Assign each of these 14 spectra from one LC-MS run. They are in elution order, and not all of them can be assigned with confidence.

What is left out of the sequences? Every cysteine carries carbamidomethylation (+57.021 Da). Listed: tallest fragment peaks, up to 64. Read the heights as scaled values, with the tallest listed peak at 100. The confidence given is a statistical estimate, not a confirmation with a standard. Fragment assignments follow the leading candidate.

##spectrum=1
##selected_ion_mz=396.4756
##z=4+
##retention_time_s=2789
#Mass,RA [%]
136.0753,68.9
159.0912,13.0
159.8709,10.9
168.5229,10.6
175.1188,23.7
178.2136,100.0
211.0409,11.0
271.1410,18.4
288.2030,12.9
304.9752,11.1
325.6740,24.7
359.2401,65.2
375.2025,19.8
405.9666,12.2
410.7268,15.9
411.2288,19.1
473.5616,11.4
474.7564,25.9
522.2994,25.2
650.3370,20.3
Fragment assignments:
m/z 175.1188: y1 +R
m/z 288.2030: y2 +I
m/z 359.2401: y3 +A
m/z 522.2994: y4 +Y
m/z 650.3370: b6
m/z 325.6740: b6(2+)
m/z 375.2025: b7(2+) +V
m/z 410.7268: b8(2+) +A
m/z 474.7564: b9(2+) +Q
m/z 136.0753: Y immonium
Proposed sequence: VK[GG]GGGHVAQIYAIR
Confidence: 99%
Next best: -
Explained intensity: 58%
Cleavages seen: 8 of 13
Protein: Small ribosomal subunit protein uS9 (RPS16, P62249)
Residues the ladder does not order: V1-H6

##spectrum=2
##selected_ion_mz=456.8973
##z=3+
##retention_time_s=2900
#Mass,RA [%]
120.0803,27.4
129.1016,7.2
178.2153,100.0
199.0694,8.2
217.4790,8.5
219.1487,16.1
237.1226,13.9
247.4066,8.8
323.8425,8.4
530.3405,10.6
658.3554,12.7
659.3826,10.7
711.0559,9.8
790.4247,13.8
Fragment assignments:
m/z 530.3405: y3 +IK[GG]R
m/z 659.3826: y4 +E
m/z 790.4247: y5 +M
m/z 219.1487: a2
m/z 120.0803: F immonium
Proposed sequence: FVGQM[Oxidation]MEIK[GG]R
Confidence: 85%
Next best: other, 15%
Explained intensity: 31%
Cleavages seen: 3 of 9
Protein: Protein BEX4 (BEX4, Q9NWD9)
Residues the ladder does not order: F1-M5, I8-R10

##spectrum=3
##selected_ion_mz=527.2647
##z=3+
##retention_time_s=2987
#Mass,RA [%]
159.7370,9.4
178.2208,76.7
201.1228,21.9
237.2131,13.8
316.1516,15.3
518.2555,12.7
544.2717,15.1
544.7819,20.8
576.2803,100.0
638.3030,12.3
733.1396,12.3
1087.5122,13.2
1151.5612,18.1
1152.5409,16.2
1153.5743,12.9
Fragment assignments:
m/z 1151.5612: y9
m/z 576.2803: y9(2+)
m/z 201.1228: b2 +LS
m/z 316.1516: b3 +D
Proposed sequence: LSDIPEGK[GG]NM[Oxidation]AFK
Confidence: 85%
Next best: LSDIPEGKNM[Oxidation]AFK[GG], 5%
The fragments leave the site open.
Explained intensity: 42%
Cleavages seen: 3 of 12
Residues the ladder does not order: L1-S2, P5-K13

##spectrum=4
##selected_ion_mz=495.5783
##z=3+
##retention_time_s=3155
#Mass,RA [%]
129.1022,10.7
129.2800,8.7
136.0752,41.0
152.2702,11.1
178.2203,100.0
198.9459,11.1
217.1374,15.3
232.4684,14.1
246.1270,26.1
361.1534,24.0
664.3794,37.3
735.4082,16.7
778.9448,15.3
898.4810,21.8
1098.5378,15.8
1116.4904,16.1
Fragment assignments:
m/z 664.3794: y5
m/z 735.4082: y6 +A
m/z 898.4810: y7 +Y
m/z 361.1534: b3 +CLS
m/z 129.1022: y1-18
m/z 246.1270: a2
m/z 136.0752: Y immonium
Proposed sequence: CLSPEYAGK[GG]AFK
Confidence: 85%
Next best: other, 15%
Explained intensity: 46%
Cleavages seen: 4 of 11
Protein: Inner nuclear membrane protein Man1 (LEMD3, Q9Y2U8)
Residues the ladder does not order: C1-S3, P4-E5, G8-K12

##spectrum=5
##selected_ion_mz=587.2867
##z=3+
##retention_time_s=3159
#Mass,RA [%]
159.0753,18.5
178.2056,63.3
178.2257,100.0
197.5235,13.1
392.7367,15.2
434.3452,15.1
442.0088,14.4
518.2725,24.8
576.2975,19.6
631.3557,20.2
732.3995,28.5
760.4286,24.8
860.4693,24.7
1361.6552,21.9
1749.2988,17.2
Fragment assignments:
m/z 518.2725: y4
m/z 631.3557: y5 +L
m/z 732.3995: y6 +T
m/z 860.4693: y7 +Q
Proposed sequence: K[GG]YEM[Oxidation]FAQTLQQSR
Confidence: 90%
Next best: -
Explained intensity: 23%
Cleavages seen: 4 of 12
Protein: Transitional endoplasmic reticulum ATPase (VCP, P55072)
Residues the ladder does not order: K1-A6, Q10-R13

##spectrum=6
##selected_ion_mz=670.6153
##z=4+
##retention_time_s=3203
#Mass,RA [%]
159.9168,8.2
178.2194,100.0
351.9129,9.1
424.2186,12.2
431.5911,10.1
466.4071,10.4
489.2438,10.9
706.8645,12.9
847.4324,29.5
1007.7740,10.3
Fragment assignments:
m/z 847.4324: y8
m/z 424.2186: y8(2+)
m/z 706.8645: y13(2+)
Proposed sequence: SAK[GG]IVVHLHPAPPNKEPGPFQSSK
Confidence: 55%
Next best: other, 45%

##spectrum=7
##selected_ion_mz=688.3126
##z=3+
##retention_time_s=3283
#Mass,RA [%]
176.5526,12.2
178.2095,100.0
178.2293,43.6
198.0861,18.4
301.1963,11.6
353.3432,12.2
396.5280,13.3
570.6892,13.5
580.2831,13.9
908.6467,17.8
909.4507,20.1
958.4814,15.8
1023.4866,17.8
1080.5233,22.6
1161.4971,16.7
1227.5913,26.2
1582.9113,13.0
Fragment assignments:
m/z 580.2831: y4
m/z 909.4507: y6 +SK[GG]
m/z 1023.4866: y7 +N
m/z 1080.5233: y8 +G
m/z 1227.5913: y9 +F
m/z 198.0861: b3-18
Proposed sequence: GTGAASFDEFGNSK[GG]YQNR
Confidence: 90%
Next best: -
Explained intensity: 31%
Cleavages seen: 5 of 17
Protein: Transcription initiation factor IIB (GTF2B, Q00403)
Residues the ladder does not order: G1-E9, S13-K14, Y15-R18

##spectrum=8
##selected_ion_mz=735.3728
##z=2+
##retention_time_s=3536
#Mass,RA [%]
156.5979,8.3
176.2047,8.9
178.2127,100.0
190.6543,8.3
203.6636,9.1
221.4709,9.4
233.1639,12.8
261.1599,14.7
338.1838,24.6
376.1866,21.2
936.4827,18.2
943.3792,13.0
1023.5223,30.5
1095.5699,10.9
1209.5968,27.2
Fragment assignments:
m/z 338.1838: y2 +YR
m/z 936.4827: y7
m/z 1023.5223: y8 +S
m/z 1209.5968: y10 +DA
m/z 261.1599: b2 +FL
m/z 376.1866: b3 +D
m/z 233.1639: a2
Proposed sequence: FLDASGAK[GG]LDYR
Confidence: 90%
Next best: -
Explained intensity: 47%
Cleavages seen: 5 of 11
Protein: eIF5-mimic protein 2 (BZW1, Q7L1Q6)
Residues the ladder does not order: F1-L2, G6-D10, Y11-R12

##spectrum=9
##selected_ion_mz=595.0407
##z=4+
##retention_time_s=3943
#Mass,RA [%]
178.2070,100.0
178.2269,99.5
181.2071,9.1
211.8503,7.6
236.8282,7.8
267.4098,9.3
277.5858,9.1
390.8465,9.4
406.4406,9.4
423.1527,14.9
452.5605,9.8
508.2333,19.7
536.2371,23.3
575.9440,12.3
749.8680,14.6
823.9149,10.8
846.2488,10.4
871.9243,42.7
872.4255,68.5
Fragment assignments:
m/z 749.8680: y11(2+)
m/z 871.9243: y13(2+) +PF
m/z 423.1527: b4
m/z 536.2371: b5 +I
m/z 872.4255: y13(2+) isotope
Proposed sequence: YGSDIVPFSKVDEEQMK[GG]YK
Confidence: 30%
Next best: YGSDIVPFSK[GG]VDEEQMKYK, 25%; other, 45%
The fragments leave the site open.

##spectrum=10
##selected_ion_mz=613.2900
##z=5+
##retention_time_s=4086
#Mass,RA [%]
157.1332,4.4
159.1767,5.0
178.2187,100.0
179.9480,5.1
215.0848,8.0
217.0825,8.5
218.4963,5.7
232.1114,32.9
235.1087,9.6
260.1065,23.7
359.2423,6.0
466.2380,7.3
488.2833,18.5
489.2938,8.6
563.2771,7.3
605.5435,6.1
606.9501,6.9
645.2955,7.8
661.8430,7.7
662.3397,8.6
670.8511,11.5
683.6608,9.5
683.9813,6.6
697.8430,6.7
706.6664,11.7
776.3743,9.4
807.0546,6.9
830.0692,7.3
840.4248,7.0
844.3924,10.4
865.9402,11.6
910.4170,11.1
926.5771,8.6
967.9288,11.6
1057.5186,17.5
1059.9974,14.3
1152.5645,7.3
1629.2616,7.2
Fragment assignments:
m/z 359.2423: y3 +LAR
m/z 488.2833: y4 +E
m/z 1057.5186: y9
m/z 661.8430: y11(2+) +HK
m/z 844.3924: y14(2+) +SYD
m/z 563.2771: y14(3+)
m/z 606.9501: y15(3+) +M
m/z 645.2955: y16(3+) +D
m/z 706.6664: y18(3+) +AL
m/z 830.0692: y21(3+) +AGK[GG]
m/z 260.1065: b2 +CV
m/z 232.1114: a2
m/z 662.3397: y11(2+) isotope
Proposed sequence: CVVSEAGK[GG]ALDMSYDHKPEDEVELAR
Confidence: 70%
Next best: CVVSEAGKALDMSYDHK[GG]PEDEVELAR, 20%
The fragments leave the site open.
Protein: Protein phosphatase 1G (PPM1G, O15355)

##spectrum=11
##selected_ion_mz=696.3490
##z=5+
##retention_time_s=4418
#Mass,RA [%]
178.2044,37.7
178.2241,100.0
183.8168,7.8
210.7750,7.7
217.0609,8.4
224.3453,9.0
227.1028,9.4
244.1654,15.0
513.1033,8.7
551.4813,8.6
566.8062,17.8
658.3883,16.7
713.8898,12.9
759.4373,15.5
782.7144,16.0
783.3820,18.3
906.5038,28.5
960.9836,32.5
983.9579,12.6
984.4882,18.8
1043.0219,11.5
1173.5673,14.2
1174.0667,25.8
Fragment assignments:
m/z 244.1654: y2 +PK
m/z 658.3883: y5 +AK[GG]T
m/z 759.4373: y6 +T
m/z 906.5038: y7 +F
m/z 566.8062: y9(2+) +PE
m/z 960.9836: b17(2+)
m/z 1173.5673: b20(2+) +YFD
m/z 782.7144: b20(3+)
m/z 1174.0667: b20(2+) isotope
Proposed sequence: EIHPPFKPATGRPEDTFYFDPEFTAK[GG]TPK
Confidence: 60%
Next best: other, 40%

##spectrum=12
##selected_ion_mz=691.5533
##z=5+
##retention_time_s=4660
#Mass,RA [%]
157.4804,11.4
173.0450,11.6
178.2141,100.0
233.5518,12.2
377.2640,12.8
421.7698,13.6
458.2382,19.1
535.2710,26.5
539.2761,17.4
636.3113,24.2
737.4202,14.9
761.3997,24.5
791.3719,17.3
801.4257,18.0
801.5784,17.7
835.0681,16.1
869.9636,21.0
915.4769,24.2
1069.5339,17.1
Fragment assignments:
m/z 761.3997: y8
m/z 915.4769: y10 +PG
m/z 458.2382: y10(2+)
m/z 1069.5339: y12 +PG
m/z 535.2710: y12(2+)
m/z 636.3113: b9(2+)
m/z 869.9636: b14(2+)
Proposed sequence: RK[GG]ELEQVCNPIISGLYQGAGGPGPGGFGAQGPK
Confidence: 60%
Next best: other, 40%

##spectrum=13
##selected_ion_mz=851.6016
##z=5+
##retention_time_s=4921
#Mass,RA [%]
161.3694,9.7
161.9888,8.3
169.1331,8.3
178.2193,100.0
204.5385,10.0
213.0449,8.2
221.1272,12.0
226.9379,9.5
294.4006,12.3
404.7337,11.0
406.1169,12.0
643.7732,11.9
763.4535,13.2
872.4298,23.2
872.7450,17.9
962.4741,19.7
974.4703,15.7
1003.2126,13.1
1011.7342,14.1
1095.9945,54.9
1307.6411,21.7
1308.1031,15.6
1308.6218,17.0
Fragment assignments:
m/z 1095.9945: y18(2+)
m/z 1307.6411: b21(2+)
m/z 974.4703: b15-17(2+)
m/z 221.1272: a2
Proposed sequence: FTCPVCLEVYEK[GG]PVQVPCGHVFCSACLQECLKPK
Confidence: 60%
Next best: other, 40%

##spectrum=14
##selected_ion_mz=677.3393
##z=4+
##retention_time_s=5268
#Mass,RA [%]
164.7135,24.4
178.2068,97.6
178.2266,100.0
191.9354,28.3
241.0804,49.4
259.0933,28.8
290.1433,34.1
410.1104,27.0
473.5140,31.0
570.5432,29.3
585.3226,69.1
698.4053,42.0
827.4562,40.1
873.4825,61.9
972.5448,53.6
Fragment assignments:
m/z 290.1433: y2 +DR
m/z 873.4825: y6
m/z 972.5448: y7 +V
m/z 585.3226: b5
m/z 698.4053: b6 +L
m/z 827.4562: b7 +E
m/z 241.0804: int EE-18
m/z 259.0933: int EE
Proposed sequence: KVEEVLEEEEEEYVVEK[GG]VLDR
Confidence: 90%
Next best: -
Explained intensity: 53%
Cleavages seen: 6 of 20
Protein: Chromobox protein homolog 1 (CBX1, P83916)
Residues the ladder does not order: K1-V5, E8-V14, E16-L19, D20-R21

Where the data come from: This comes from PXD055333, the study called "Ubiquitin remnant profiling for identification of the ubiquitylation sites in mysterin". Sample: Homo sapiens. HEK293T lysates trypsin-digested; K-ε-GG ubiquitin remnant peptides enriched (PTMScan kit); EASY-nLC 1200 C18 120-min gradient; Orbitrap Fusion Lumos DDA, HCD 30%. Sample conditions: strain: HEK293T; material: cells; extract: K-ε-GG ubiquitin remnant peptide enrichment. Proteins were proteolysed with trypsin. Fragmentation by HCD; spectra measured on Orbitrap Fusion Lumos.